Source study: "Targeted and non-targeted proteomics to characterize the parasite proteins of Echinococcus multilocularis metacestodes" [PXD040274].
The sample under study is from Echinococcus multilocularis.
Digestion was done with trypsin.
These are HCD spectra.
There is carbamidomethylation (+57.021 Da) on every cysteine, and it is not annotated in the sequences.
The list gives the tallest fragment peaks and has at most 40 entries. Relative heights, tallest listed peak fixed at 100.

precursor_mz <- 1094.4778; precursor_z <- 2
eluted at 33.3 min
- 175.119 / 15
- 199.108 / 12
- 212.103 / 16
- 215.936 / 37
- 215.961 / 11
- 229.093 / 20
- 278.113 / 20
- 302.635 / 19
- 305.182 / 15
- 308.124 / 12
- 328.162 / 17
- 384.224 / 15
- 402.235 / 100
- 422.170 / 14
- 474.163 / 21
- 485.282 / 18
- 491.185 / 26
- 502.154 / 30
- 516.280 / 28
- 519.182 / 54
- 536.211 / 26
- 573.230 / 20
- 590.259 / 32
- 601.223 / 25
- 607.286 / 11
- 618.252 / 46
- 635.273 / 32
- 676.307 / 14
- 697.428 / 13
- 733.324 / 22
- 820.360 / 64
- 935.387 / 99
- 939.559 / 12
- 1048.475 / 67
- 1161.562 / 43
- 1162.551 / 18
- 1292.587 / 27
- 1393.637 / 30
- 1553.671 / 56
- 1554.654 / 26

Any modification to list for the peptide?
Nope.

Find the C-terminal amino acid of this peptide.
Lysine, written K.

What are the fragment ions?
internal NP: 212.103
internal NN: 229.093
internal YN: 278.113
y3: 305.182
b3: 308.124
internal NNV: 328.162
y4-H2O: 384.224
y4: 402.235
b4: 422.170
y5: 516.280
b5-NH3: 519.182
b5: 536.211
a6: 607.286
b6-NH3: 618.252
b6: 635.273
y6: 676.307
y7: 733.324
y8: 820.360
y9: 935.387
y10: 1048.475
y11: 1161.562
y12: 1292.587
y13: 1393.637
y14: 1553.671

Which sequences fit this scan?
SGYNNVCTMLIDSGCNPSAK (prob. 99%)

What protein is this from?
Ankyrin (A0A068Y9K1), residues 289 to 308.

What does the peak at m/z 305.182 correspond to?
The ion y3 gives the peak at m/z 305.182; it corresponds to the last 3 residues (SAK), charge 1+.

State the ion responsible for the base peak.
The peak at m/z 402.235 belongs to y4, i.e. the last 4 residues (PSAK), charge 1+.